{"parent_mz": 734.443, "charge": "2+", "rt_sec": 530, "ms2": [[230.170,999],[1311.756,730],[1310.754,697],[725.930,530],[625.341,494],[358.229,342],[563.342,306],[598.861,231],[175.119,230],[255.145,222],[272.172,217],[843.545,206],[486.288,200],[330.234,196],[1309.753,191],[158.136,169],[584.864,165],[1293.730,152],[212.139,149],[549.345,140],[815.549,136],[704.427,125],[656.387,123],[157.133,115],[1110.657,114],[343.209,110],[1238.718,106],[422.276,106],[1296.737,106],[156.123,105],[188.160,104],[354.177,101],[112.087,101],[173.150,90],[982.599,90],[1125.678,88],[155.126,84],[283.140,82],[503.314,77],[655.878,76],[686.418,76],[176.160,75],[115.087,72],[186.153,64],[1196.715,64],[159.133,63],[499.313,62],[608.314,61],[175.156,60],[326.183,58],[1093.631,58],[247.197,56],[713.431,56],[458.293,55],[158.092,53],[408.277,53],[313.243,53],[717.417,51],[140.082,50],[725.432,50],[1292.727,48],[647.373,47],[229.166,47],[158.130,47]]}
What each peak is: 175.119 (y1 +R) | 272.172 (y2 +P) | 343.209 (y3 +A) | 625.341 (y6 +PGQ) | 982.599 (y7 +K[TMT6plex]) | 1110.657 (y8 +Q) | 358.229 (b1 +[TMT6plex]-Q) | 486.288 (b2 +Q) | 843.545 (b3 +K[TMT6plex]) | 499.313 (b5²⁺ +PG) | 1125.678 (b6 +Q) | 563.342 (b6²⁺) | 1196.715 (b7 +A) | 598.861 (b7²⁺) | 158.092 (y1-NH3) | 255.145 (y2-NH3) | 326.183 (y3-NH3) | 608.314 (y6-NH3) | 1093.631 (y8-NH3) | 330.234 (a1) | 458.293 (a2) | 815.549 (a3) | 725.432 (precursor-H2O²⁺) | 725.930 (precursor-NH3²⁺) | 283.140 (int. PGQ) | 354.177 (int. PGQA) | 112.087 (immonium R-NH3) | 230.170 (tag ion)
Call: [TMT6plex]-QQK[TMT6plex]PGQAPR, probability 99%
PTMs: a TMT 6/10/11-plex tag on the N-terminus and a TMT 6/10/11-plex tag on K3; Matched intensity: 55%; Bonds covered: 7 of 8; Observed mass: 1466.871 Da; Peptide ends: one end was not made by the enzyme; Order not shown by the fragments: P4-G5

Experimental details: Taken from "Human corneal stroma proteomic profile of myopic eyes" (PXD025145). Species: Homo sapiens. Cross-sectional case-control study comparing the corneal stroma proteome of eyes with low versus high myopia, using lenticules removed during small incision lenticule extraction surgery. Nine eyes per group were pooled into three mixtures per group, labelled with TMT and analysed together in one multiplex split into fractions; key proteins were validated by PRM. Sample conditions: run type: fraction series; material: corneal stroma tissue (surgical lenticule); clinical group: myopia; tmt channels: low myopia (3 pools) and high myopia (3 pools); fraction: fraction 11. Proteins were proteolysed with trypsin. MS2 spectra: HCD, acquired on Q Exactive.